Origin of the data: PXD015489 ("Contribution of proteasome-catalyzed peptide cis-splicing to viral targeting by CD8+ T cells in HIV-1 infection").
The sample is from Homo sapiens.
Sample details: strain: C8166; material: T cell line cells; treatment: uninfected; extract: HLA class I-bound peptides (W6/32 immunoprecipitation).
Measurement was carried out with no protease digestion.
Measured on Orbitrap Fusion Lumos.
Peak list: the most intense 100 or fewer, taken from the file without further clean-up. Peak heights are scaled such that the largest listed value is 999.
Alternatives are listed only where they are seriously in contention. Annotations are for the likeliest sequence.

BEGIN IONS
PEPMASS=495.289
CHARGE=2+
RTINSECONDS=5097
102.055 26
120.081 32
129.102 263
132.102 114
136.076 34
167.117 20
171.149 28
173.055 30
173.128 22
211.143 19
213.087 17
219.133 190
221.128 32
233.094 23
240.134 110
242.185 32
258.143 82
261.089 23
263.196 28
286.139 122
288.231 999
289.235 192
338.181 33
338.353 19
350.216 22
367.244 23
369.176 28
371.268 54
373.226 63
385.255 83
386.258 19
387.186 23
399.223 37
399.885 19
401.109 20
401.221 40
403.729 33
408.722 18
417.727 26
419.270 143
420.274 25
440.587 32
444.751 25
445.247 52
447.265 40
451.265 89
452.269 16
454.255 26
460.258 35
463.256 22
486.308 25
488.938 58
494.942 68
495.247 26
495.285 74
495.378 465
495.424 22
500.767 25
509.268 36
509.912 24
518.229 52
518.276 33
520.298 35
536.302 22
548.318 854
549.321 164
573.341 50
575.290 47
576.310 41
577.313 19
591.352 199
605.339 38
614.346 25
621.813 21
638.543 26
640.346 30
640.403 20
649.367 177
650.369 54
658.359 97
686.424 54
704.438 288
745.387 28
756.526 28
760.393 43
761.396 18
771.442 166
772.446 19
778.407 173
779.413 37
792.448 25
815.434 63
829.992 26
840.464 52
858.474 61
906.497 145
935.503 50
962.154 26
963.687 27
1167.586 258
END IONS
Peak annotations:
mz,ion
132.10,y1
219.13,y2
463.26,y4
591.35,y5
704.44,y6
173.06,b2
286.14,b3
399.22,b4
658.36,b6
771.44,b7
858.47,b8
445.25,y4-H2O
573.34,y5-H2O
686.42,y6-H2O
640.35,b6-H2O
840.46,b8-H2O
258.14,a3
495.29,precursor++
373.23,int(LKM)
460.26,int(KMLS)
486.31,int(LLKM)
772.45,b7 isotope
Assignment: DGLLKMLSL
Estimated confidence: firm, 99%
Alternatives: none
Mods: none | Theoretical neutral mass: 988.5627 Da | Share of listed intensity explained: 24% | Cleavages seen: 7 of 8 | Protein match: Serine/threonine-protein kinase mTOR (MTOR, P42345) | Position in protein: 537-545 | Precursor neutral mass: 988.563 Da